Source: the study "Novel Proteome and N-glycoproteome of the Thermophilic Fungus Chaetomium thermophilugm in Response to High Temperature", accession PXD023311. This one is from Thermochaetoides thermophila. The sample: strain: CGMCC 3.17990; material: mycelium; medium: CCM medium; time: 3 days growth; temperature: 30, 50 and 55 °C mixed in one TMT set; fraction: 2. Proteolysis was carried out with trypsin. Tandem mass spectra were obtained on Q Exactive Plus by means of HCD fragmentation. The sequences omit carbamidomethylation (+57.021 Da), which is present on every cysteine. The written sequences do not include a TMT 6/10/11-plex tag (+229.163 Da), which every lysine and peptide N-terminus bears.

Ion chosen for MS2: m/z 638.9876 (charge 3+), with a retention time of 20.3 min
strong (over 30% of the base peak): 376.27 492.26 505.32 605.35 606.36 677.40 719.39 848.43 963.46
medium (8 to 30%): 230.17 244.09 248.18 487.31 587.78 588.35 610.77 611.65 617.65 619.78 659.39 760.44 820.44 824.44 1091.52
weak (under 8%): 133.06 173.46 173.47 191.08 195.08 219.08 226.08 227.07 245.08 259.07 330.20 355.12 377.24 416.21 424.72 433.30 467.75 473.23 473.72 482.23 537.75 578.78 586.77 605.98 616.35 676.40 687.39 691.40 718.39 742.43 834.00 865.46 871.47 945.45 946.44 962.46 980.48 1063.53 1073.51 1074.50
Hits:
  FDLNEDQM[+15.9949]ATEK	99%
Modified residues: oxidation on M8; Molecular formula: C76[13C]8H133N17[15N]2O29S; Calculated mass: 1913.9446 Da; Explained intensity: 82%; Bonds covered: 11 of 11; Protein: Transaldolase (CTHT_0013420, G0S1F6); Position in protein: 284-295; Taxon: Chaetomium thermophilum; Precursor neutral mass: 1913.941 Da; Stretches of unproven order: none
Annotation:
ion	m/z
int(M[+15.9949]A-CO)	191.08
int(M[+15.9949]A)	219.08
int(NE-H2O)	226.08
int(ED-H2O)	227.07
intact tag	230.17
int(NE)	244.09
int(ED)	245.08
y4-H2O^2	330.20
y1	376.27
b1	377.24
y6-H2O^2	467.75
y2-H2O	487.31
b2	492.26
y2	505.32
y3-H2O	588.35
b3	605.35
y3	606.36
prec-CH4SO^3	617.65
y4-H2O	659.39
y4	677.40
a4	691.40
b4	719.39
y5-CH4SO	760.44
a5	820.44
y5	824.44
b5	848.43
b6-H2O	945.45
b6-NH3	946.44
b6	963.46
a7	1063.53
b7-H2O	1073.51
b7-NH3	1074.50
b7	1091.52